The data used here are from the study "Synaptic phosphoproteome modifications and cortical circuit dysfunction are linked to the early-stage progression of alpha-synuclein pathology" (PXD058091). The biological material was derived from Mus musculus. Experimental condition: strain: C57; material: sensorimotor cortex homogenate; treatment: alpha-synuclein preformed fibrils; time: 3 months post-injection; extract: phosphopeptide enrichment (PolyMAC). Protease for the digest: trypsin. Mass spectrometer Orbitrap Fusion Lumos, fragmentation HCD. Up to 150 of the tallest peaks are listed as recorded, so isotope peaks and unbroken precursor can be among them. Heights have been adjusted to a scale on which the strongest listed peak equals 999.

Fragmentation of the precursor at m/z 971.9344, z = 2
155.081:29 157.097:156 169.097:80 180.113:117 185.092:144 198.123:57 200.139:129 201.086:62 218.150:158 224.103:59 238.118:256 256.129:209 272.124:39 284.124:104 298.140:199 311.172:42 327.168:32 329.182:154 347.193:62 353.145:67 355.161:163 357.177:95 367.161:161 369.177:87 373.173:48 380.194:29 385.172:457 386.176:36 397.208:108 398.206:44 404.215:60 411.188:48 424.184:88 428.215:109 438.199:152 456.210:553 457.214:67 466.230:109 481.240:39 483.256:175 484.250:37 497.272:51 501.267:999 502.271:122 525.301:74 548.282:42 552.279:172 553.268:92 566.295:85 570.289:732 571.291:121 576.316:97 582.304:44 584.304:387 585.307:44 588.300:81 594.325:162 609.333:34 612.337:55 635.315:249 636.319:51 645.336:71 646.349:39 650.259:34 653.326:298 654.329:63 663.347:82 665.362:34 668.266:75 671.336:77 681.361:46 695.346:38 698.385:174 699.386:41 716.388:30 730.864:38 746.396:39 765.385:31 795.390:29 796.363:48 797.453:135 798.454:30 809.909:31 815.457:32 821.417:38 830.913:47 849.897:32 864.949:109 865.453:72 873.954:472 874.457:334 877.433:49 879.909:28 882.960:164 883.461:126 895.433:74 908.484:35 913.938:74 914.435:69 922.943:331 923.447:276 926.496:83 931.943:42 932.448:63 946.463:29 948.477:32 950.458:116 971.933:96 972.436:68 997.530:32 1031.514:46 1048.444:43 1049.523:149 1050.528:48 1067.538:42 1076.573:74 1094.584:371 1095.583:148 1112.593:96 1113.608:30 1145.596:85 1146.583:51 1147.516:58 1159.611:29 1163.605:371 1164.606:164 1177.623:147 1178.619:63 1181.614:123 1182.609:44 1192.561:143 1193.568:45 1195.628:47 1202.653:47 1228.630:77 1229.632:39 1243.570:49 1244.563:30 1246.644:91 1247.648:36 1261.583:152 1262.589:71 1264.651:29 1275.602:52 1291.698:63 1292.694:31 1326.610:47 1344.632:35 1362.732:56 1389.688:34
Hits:
- SPAEAKS[+79.9663]PAEVKS[+79.9663]PGEAK (prob. 0.99)
Intensity explained: 63% | Taxon: Mus musculus
Ions assigned:
218.150	y2
347.193	y3
404.215	y4
501.267	y5
668.266	y6
796.363	y7
895.433	y8
1192.561	y11
185.092	b2
256.129	b3
385.172	b4
456.210	b5
584.304	b6
1048.444	b10
1147.516	b11
1275.602	b12
200.139	y2-H2O
329.182	y3-H2O
483.256	y5-H2O
570.289	y6-H3PO4
650.259	y6-H2O
698.385	y7-H3PO4
797.453	y8-H3PO4
926.496	y9-H3PO4
997.530	y10-H3PO4
1094.584	y11-H3PO4
1261.583	y12-H3PO4
1389.688	y13-H3PO4
695.346	y13-H3PO4++
730.864	y14-H3PO4++
795.390	y15-H3PO4++
238.118	b3-H2O
367.161	b4-H2O
438.199	b5-H2O
566.295	b6-H2O
653.326	b7-H3PO4
821.417	b9-H3PO4
950.458	b10-H3PO4
1049.523	b11-H3PO4
1177.623	b12-H3PO4
1344.632	b13-H3PO4
849.897	b17-H3PO4++
157.097	a2
357.177	a4
428.215	a5
922.943	precursor-H3PO4++
971.933	precursor++
155.081	internal PG
169.097	internal PA
201.086	internal AE
272.124	internal AEA
284.124	internal PGE
298.140	internal PAE
355.161	internal PGEA
369.177	internal PAEA
397.208	internal PAEV
497.272	internal PAEAK
525.301	internal PAEVK
386.176	b4 M+1
457.214	b5 M+1
502.271	y5 M+1
571.291	y6-H3PO4 M+1
585.307	b6 M+1
654.329	b7-H3PO4 M+1
699.386	y7-H3PO4 M+1
798.454	y8-H3PO4 M+1
923.447	precursor-H3PO4++ M+1
972.436	precursor++ M+1
1050.528	b11-H3PO4 M+1
1095.583	y11-H3PO4 M+1
1178.619	b12-H3PO4 M+1
1193.568	y11 M+1
1262.589	y12-H3PO4 M+1